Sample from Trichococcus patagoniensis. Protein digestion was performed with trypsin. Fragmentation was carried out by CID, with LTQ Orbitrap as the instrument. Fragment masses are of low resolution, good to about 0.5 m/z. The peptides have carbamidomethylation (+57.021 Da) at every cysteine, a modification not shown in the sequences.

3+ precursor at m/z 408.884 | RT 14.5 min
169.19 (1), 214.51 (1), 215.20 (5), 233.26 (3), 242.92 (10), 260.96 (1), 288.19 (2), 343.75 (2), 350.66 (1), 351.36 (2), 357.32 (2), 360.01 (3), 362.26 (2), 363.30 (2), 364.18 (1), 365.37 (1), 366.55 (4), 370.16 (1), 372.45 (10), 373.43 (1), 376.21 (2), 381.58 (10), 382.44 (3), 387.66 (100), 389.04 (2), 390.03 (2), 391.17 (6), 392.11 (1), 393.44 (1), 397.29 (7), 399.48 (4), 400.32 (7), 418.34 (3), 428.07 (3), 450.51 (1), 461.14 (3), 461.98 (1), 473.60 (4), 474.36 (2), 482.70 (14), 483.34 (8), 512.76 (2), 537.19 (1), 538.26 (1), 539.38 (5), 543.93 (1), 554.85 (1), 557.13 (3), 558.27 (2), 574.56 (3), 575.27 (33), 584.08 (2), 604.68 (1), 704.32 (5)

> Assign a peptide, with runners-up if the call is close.
M[Oxidation]IEM[Oxidation]LNVSKK (near certain, 99%)

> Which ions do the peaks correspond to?
y5 = 575.27 | y7++ +M[Oxidation]L = 418.34 | y8++ +E = 482.70 | y9++ +I = 539.38 | b2-H2O = 242.92

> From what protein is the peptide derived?
Cell division ATP-binding protein FtsE (ftsE, A0A2T5IMJ0), residues 1 to 10.

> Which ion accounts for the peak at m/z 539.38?
m/z 539.38 corresponds to y9++, i.e. the last 9 residues (IEMLNVSKK), charge 2+.